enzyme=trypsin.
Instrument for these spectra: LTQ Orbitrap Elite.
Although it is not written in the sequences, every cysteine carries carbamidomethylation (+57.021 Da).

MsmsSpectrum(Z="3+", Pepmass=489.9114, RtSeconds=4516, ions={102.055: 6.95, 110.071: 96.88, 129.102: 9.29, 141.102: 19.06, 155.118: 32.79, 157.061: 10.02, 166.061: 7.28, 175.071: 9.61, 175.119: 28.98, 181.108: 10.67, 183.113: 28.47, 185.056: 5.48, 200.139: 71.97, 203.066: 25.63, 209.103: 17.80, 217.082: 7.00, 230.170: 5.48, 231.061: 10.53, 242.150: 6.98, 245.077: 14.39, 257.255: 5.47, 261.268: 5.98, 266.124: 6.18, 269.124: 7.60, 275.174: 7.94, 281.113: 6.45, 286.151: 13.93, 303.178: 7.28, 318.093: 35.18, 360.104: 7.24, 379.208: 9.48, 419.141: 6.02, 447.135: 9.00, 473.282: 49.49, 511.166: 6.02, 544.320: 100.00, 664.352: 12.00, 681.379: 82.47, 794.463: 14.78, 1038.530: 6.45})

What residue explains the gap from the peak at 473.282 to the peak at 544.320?
Measured gap 71.038 versus residue mass 71.037: a match to alanine (A).

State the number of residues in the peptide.
13 residues.

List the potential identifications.
NLSDDEIHAGLQR
Confidence in the match: 0.99

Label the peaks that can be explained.
175.119: y1, 303.178: y2, 473.282: y4, 544.320: y5, 681.379: y6, 794.463: y7, 1038.530: y9, 286.151: y2-17, 664.352: y6-17, 200.139: a2, 175.071: int. SD-28, 181.108: int. HA-28, 185.056: int. SD-18, 203.066: int. SD, 209.103: int. HA, 217.082: int. DE-28, 231.061: int. DD, 242.150: int. LQ, 245.077: int. DE, 266.124: int. HAG, 318.093: int. SDD, 360.104: int. DDE, 379.208: int. IHAG, 447.135: int. SDDE, 102.055: imm. E, 110.071: imm. H

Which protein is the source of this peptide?
non-specific serine/threonine protein kinase (MGAL_10B094102, A0A8B6HFZ0), residues 188 to 200.